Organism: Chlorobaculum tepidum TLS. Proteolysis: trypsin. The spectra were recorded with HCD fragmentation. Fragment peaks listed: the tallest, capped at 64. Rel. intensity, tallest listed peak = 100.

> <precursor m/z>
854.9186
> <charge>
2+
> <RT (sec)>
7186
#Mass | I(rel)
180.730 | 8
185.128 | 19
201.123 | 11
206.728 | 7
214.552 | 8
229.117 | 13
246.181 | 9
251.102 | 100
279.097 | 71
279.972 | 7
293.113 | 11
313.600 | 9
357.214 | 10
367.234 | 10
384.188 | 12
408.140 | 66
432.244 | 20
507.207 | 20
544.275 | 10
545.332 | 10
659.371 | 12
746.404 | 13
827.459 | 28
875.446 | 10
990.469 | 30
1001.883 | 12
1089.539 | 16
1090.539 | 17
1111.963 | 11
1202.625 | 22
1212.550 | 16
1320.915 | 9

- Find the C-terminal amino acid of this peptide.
  That is lysine (K).

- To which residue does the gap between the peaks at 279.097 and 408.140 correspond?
  The distance between the peaks is 129.043, which fits the residue mass of glutamate (E), 129.043.

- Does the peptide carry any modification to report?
  No modification to report.

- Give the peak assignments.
  - y2 +VK, 246.181
- y4 +GE, 432.244
- y5 +L, 545.332
- y6 +N, 659.371
- y7 +S, 746.404
- y8 +E, 875.446
- y9 +D, 990.469
- y10 +V, 1089.539
- y11 +L, 1202.625
- b2 +DY, 279.097
- b3 +E, 408.140
- b4 +V, 507.207
- y3-H2O, 357.214
- a2, 251.102
- int EV-CO, 201.123
- int EV, 229.117
- int YE, 293.113
- y10+i, 1090.539

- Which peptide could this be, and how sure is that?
  DYEVLVDESNLGEVK
Conf.: 0.99

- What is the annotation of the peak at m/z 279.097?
  The ion at m/z 279.097 is b2, corresponding to the first 2 residues (DY), charge 1+.

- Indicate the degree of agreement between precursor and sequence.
  m/z calculated: 854.9174. Resulting error: +1.4 ppm.

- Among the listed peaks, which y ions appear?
  y2, y4, y5, y6, y7, y8, y9, y10 and y11.